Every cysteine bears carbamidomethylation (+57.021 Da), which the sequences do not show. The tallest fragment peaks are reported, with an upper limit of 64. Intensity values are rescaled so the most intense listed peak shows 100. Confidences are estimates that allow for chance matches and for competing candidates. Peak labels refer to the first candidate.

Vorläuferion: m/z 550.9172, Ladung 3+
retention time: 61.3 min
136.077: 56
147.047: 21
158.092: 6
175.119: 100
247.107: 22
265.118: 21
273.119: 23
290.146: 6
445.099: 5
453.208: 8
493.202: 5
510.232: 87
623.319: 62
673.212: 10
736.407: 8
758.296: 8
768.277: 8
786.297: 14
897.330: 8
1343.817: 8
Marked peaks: 175.119 -> y1 +R, 290.146 -> y2 +D, 453.208 -> y3 +Y, 510.232 -> y4 +G, 623.319 -> y5 +L, 736.407 -> y6 +I, 445.099 -> b3 +E[+37.9469]YN, 673.212 -> b5 +VE, 786.297 -> b6 +I, 158.092 -> y1-NH3, 273.119 -> y2-NH3, 493.202 -> y4-NH3, 247.107 -> y4-NH3^2, 768.277 -> b6-H2O, 897.330 -> b7-H2O, 136.077 -> immonium Y
Ranking: {"EYNVEIEILGYDR, carrying a calcium ion in place of two protons (+37.947 Da) at an undetermined site": "90%"}
Organism: Bacillus subtilis
Observed mass: 1649.730 Da

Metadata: Proteolysis: trypsin. MS/MS fragmentation: HCD.